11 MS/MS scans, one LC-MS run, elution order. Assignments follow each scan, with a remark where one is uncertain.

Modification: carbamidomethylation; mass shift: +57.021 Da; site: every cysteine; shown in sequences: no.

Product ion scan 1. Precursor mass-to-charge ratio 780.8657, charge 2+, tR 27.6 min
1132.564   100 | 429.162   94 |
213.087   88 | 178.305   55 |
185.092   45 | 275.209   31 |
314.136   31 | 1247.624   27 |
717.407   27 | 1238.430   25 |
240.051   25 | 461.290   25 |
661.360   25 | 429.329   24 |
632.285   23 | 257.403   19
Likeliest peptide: PDTDPTASDAEWKK
ID confidence: good
Not ruled out: none
What each peak is:
mz,ion
275.209,y2
461.290,y3
1132.564,y10
213.087,b2
314.136,b3
429.162,b4
185.092,a2

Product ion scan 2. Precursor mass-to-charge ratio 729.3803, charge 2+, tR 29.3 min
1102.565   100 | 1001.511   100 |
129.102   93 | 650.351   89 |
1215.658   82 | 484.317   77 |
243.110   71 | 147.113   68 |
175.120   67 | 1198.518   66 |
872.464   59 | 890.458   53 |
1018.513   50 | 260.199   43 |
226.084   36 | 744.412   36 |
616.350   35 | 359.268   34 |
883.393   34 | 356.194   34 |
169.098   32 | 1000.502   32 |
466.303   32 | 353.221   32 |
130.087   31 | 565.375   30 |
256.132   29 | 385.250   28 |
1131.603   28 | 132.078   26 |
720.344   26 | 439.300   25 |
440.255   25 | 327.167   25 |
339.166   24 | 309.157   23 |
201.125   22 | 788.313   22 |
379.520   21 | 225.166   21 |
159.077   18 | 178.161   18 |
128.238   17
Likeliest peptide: TGPALQEEEN[+0.9840]KIK
ID confidence: good
Not ruled out: none
What each peak is:
mz,ion
147.113,y1
260.199,y2
890.458,y7
1018.513,y8
1131.603,y9
650.351,y11++
159.077,b2
256.132,b3
327.167,b4
440.255,b5
129.102,y1-H2O
130.087,y1-NH3
1000.502,y8-H2O
309.157,b4-H2O

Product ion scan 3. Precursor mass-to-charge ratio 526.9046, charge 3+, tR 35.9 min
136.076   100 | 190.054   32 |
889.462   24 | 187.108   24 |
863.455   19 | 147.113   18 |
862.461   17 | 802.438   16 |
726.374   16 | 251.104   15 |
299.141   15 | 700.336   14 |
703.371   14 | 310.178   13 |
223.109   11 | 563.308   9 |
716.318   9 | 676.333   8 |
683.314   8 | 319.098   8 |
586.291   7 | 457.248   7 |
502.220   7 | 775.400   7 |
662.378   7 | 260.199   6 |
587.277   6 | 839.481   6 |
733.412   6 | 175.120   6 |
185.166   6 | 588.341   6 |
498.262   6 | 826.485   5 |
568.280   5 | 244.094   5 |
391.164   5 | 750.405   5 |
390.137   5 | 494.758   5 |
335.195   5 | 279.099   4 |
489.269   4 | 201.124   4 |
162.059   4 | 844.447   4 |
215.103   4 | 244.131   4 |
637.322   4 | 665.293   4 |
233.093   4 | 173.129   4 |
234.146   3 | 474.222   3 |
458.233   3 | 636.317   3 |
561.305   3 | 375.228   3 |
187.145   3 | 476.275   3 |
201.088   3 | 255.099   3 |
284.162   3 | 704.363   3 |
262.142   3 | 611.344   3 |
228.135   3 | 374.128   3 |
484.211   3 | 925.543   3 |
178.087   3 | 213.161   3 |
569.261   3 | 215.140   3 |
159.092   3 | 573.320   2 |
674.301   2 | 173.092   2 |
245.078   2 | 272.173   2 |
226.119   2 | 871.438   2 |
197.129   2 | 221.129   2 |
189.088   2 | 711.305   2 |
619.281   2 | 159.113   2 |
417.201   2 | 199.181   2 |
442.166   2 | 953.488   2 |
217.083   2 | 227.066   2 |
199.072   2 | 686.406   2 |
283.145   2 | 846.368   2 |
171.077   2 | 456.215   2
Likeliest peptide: no confident match

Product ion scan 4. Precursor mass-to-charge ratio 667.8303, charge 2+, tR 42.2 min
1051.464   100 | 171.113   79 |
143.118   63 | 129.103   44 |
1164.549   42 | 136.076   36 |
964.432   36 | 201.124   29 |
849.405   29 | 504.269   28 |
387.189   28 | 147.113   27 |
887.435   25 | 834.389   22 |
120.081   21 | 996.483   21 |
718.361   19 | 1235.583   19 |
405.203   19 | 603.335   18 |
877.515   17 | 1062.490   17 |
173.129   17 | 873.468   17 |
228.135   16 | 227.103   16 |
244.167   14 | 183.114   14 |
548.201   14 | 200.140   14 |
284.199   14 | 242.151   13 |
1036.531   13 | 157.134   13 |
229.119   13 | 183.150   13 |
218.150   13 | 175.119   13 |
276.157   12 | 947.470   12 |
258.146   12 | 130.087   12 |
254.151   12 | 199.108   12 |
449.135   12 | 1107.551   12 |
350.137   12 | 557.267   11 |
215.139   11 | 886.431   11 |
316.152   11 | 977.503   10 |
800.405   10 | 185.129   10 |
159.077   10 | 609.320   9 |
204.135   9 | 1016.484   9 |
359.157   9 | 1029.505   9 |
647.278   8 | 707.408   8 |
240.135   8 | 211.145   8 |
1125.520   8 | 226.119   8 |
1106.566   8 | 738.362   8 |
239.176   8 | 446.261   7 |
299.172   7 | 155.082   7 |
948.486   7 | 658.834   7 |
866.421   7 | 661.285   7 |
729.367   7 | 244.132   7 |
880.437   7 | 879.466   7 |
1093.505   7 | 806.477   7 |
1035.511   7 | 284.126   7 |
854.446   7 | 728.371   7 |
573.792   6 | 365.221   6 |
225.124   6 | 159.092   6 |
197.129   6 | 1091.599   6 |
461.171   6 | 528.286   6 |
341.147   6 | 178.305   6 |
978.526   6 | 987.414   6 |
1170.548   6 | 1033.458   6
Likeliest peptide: VALSN[+0.9840]MN[+0.9840]VVEEK
ID confidence: firm
Not ruled out: none
What each peak is:
mz,ion
147.113,y1
276.157,y2
405.203,y3
504.269,y4
603.335,y5
718.361,y6
849.405,y7
964.432,y8
1051.464,y9
1164.549,y10
1235.583,y11
171.113,b2
284.199,b3
129.103,y1-H2O
130.087,y1-NH3
258.146,y2-H2O
387.189,y3-H2O
1033.458,y9-H2O
1170.548,b11-H2O
143.118,a2
316.152,int(LSN[+0.9840])
449.135,int(SN[+0.9840]MN[+0.9840])
461.171,int(N[+0.9840]MN[+0.9840]V)

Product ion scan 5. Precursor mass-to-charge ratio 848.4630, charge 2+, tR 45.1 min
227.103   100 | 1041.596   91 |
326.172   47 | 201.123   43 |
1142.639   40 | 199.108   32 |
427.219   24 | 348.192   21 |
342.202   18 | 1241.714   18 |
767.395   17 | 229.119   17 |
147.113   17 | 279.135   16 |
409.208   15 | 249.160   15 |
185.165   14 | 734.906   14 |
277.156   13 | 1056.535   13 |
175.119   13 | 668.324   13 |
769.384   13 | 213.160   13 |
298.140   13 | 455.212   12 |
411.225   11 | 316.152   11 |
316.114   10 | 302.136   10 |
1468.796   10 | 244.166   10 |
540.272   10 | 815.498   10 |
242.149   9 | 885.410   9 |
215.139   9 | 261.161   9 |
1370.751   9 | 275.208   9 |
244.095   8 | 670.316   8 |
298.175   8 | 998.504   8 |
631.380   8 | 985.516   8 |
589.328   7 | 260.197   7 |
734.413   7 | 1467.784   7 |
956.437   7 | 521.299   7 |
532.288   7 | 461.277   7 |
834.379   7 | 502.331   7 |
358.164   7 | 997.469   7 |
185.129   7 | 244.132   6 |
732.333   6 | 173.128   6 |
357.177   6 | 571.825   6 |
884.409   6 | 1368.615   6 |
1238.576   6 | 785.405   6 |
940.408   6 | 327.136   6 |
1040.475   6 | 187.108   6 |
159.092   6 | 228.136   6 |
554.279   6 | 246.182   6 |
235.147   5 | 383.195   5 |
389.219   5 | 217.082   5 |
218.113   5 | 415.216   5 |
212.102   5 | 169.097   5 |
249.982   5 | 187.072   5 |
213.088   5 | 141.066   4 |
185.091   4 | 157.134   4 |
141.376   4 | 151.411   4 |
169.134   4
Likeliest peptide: N[+0.9840]LPEVTPEALEQVKK
ID confidence: good
Not ruled out: none
What each peak is:
mz,ion
147.113,y1
275.208,y2
502.331,y4
631.380,y5
815.498,y7
1041.596,y9
521.299,y9++
1142.639,y10
571.825,y10++
1241.714,y11
1370.751,y12
1467.784,y13
734.413,y13++
229.119,b2
326.172,b3
455.212,b4
554.279,b5
201.123,a2
298.175,a3
427.219,a4
298.140,int(PEA)
357.177,int(EQV)
411.225,int(PEAL)
668.324,int(PEALEQ)
1468.796,y13 iso1

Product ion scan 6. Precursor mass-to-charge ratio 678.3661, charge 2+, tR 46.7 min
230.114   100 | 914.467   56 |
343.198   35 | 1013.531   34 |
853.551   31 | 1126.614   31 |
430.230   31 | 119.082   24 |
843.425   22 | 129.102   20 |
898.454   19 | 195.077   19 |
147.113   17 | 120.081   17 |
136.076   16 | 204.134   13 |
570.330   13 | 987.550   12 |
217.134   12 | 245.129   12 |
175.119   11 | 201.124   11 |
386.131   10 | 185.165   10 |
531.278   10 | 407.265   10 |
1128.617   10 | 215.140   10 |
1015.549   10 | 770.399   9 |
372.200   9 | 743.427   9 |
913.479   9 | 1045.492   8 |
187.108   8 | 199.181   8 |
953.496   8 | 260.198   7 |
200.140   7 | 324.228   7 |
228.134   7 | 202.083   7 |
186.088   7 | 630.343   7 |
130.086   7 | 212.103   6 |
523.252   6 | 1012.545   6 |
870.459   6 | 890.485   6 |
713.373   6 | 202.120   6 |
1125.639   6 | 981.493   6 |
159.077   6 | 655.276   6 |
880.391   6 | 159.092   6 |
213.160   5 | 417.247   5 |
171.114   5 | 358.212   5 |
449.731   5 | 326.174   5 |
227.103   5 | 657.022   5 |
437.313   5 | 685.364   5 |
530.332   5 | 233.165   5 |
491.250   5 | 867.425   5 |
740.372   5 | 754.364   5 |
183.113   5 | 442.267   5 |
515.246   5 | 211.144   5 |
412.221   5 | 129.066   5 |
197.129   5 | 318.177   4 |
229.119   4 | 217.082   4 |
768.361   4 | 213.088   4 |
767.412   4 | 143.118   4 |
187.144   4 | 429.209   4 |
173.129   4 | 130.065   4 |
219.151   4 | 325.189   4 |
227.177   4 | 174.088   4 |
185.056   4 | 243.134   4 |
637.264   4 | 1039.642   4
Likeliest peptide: QLSLQN[+0.9840]TYFLK
ID confidence: speculative
Not ruled out: QLSLQ[+0.9840]NTYFLK, speculative; Q[+0.9840]LSLQNTYFLK, speculative
The fragments leave the site open.
What each peak is for the first candidate:
mz,ion
147.113,y1
260.198,y2
407.265,y3
914.467,y7
442.267,b4
570.330,b5
685.364,b6
129.102,y1-H2O
130.086,y1-NH3
120.081,immonium F
136.076,immonium Y

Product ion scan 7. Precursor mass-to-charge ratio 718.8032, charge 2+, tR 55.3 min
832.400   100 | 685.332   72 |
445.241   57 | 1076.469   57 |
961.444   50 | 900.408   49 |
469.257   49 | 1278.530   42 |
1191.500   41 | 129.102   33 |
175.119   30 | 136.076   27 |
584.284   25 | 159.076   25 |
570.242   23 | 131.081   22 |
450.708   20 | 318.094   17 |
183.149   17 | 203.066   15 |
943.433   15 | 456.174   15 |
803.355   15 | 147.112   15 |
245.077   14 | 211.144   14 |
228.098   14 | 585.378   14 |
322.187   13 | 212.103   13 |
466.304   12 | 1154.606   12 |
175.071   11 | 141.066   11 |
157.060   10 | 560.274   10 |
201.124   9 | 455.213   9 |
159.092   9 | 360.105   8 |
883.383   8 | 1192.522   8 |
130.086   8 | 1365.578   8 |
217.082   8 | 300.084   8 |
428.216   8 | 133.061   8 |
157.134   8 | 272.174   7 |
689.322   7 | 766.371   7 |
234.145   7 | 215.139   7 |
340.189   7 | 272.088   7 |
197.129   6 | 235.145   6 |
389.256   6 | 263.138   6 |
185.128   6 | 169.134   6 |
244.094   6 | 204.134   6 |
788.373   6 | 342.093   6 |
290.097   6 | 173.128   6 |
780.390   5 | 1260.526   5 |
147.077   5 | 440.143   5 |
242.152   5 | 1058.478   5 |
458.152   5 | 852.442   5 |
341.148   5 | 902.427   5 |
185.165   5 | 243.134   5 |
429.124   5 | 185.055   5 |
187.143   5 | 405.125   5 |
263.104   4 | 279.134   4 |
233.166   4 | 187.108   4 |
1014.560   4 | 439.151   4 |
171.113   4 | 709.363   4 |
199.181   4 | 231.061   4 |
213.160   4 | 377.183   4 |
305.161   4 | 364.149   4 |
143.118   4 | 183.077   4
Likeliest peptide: ASSDDEFTN[+0.9840]FFR
ID confidence: firm
Not ruled out: none
What each peak is:
mz,ion
175.119,y1
322.187,y2
469.257,y3
584.284,y4
685.332,y5
832.400,y6
961.444,y7
1076.469,y8
1191.500,y9
1278.530,y10
159.076,b2
305.161,y2-NH3
943.433,y7-H2O
1260.526,y10-H2O
141.066,b2-H2O
228.098,b3-H2O
458.152,b5-H2O
131.081,a2
147.077,int(SS-CO)
157.060,int(SS-H2O)
175.071,int(SS)
185.055,int(SD-H2O)
203.066,int(SD)
217.082,int(TN[+0.9840])
231.061,int(DD)
245.077,int(DE)
263.104,int(N[+0.9840]F)
272.088,int(SSD-H2O)
290.097,int(SSD)
300.084,int(SDD-H2O)
318.094,int(SDD)
342.093,int(DDE-H2O)
360.105,int(DDE)
364.149,int(FTN[+0.9840])
405.125,int(SSDD)

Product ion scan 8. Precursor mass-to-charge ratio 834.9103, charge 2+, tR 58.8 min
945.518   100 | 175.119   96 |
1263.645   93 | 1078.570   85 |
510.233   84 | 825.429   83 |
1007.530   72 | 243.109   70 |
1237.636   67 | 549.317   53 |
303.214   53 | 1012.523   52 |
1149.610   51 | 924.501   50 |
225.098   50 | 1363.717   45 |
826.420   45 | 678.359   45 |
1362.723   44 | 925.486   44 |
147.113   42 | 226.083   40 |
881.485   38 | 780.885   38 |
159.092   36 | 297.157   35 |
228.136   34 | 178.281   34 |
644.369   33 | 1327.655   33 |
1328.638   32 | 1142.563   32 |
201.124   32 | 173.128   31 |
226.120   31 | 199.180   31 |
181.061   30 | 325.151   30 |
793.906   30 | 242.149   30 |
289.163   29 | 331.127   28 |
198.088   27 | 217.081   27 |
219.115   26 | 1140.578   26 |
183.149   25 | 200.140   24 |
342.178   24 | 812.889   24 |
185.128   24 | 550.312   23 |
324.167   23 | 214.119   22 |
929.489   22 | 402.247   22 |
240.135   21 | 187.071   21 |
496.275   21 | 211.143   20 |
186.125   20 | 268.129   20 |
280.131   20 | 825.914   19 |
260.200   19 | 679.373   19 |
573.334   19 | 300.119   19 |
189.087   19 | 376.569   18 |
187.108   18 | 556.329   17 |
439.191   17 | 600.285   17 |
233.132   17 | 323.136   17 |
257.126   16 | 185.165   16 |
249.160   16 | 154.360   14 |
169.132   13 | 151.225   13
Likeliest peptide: unassigned

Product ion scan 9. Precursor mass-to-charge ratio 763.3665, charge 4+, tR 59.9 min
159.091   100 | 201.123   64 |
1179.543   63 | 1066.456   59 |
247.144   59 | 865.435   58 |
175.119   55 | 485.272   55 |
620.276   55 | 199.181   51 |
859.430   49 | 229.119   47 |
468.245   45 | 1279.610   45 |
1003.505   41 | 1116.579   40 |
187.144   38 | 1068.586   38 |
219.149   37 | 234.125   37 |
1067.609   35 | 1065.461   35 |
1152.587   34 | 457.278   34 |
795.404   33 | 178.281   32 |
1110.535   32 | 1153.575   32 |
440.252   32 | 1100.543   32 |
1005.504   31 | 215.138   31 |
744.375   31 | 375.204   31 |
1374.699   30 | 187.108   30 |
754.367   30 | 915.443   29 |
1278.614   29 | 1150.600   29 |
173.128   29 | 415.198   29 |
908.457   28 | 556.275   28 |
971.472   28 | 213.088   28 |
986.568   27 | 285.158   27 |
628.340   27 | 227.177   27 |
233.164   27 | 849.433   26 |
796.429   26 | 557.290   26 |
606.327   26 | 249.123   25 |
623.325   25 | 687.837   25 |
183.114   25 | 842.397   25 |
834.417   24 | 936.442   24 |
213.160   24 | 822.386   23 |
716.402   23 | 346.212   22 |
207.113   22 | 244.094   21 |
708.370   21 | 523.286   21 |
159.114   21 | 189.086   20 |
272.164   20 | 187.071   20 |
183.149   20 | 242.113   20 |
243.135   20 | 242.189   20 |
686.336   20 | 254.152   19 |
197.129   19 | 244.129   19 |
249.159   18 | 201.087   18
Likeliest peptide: LKN[+0.9840]AEADLDSM[+15.9949]QETIEELEDGKADLQK
ID confidence: good
Not ruled out: none
What each peak is:
mz,ion
1003.505,y9
1116.579,y10
623.325,y11++
1374.699,y12
687.837,y12++
744.375,y13++
859.430,y15++
242.189,b2
557.290,b5
628.340,b6
971.472,b9
485.272,y4-H2O
243.135,y4-H2O++

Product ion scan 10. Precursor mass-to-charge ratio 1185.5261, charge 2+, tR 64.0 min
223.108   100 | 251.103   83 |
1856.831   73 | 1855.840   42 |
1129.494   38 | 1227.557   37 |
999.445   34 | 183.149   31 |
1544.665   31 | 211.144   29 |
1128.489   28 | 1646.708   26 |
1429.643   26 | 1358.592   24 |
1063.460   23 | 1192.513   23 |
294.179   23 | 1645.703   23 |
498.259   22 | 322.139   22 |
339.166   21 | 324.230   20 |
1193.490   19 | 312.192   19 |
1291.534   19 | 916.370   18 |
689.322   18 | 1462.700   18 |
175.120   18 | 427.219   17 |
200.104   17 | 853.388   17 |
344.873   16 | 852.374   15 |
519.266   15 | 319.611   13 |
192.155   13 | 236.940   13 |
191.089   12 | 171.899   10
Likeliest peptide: SYAQPLTDAMVEFYSM[+15.9949]SQER via the M+1 peak
ID confidence: fair
Not ruled out: none
What each peak is:
mz,ion
175.120,y1
916.370,y7
1063.460,y8
1192.513,y9
251.103,b2
322.139,b3
689.322,y6-CH4SO
1429.643,y12-CH4SO
1544.665,y13-CH4SO
223.108,a2
312.192,int(PLT)
427.219,int(PLTD)
498.259,int(PLTDA)

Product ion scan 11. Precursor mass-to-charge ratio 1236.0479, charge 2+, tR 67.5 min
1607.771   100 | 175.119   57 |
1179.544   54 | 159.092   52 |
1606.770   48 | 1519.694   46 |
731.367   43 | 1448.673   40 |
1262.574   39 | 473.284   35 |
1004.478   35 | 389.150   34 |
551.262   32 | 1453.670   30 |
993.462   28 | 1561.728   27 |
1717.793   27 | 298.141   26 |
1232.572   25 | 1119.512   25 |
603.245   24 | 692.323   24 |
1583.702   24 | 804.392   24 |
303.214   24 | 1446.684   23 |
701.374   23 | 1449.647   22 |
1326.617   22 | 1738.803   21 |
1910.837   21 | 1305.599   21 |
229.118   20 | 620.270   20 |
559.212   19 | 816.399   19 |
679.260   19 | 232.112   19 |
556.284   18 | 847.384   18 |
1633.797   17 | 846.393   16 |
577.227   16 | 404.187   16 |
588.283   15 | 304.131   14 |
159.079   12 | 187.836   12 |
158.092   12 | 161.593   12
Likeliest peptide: VECVGDDIAWM[+15.9949]WFDEEGQLR
ID confidence: good
Not ruled out: none
What each peak is:
mz,ion
175.119,y1
473.284,y4
731.367,y6
846.393,y7
993.462,y8
1179.544,y9
1583.702,y12
229.118,b2
389.150,b3
158.092,y1-NH3
1262.574,y10-CH4SO
1519.694,y12-CH4SO
159.092,immonium W

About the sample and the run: Experimental condition: organism: Pseudodiploria clivosa; material: coral nubbin (tissue with skeleton). The protein sample was treated with trypsin for digestion. Acquired on Orbitrap Fusion Lumos.